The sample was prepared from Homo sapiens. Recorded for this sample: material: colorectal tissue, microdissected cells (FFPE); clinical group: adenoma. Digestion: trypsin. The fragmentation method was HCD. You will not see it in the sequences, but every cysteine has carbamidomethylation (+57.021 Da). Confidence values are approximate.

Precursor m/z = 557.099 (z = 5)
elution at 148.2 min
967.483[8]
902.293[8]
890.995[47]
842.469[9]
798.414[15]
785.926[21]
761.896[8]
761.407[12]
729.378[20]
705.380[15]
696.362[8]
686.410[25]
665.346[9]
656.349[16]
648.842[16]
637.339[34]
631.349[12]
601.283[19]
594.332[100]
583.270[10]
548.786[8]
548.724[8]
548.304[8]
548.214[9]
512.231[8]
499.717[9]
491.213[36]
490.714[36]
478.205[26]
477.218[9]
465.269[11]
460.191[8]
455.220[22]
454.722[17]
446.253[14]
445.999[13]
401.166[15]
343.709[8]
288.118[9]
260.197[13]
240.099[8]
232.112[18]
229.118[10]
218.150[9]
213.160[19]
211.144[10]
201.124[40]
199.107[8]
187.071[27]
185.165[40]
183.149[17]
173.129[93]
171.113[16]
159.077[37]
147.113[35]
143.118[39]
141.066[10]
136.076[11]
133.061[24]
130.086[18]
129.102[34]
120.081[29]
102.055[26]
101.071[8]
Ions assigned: 101.071 (immonium Q) | 102.055 (immonium E) | 129.102 (y1-H2O) | 130.086 (y1-NH3) | 141.066 (internal TG-H2O) | 143.118 (internal GI-CO) | 147.113 (y1) | 159.077 (internal TG) | 171.113 (internal GI) | 173.129 (a2) | 183.149 (internal PL-CO) | 185.165 (internal VI-CO) | 187.071 (internal GE) | 201.124 (b2) | 211.144 (internal PL) | 213.160 (internal VI) | 229.118 (internal ID) | 260.197 (y2) | 288.118 (internal TGE) | 343.709 (y6++) | 401.166 (internal GIDD) | 465.269 (y8++) | 583.270 (b6-H2O) | 594.332 (y15+++) | 601.283 (b6) | 656.349 (y17+++) | 686.410 (y6) | 696.362 (b7-H2O) | 729.378 (y12++) | 785.926 (y13++) | 842.469 (y14++) | 890.995 (y15++)
What it could be:
1. TVGIDDLTGEPLIQREDDKPETVIK, probability 99%
Calculated mass: 2780.4444 Da
Neutral mass: 2780.459 Da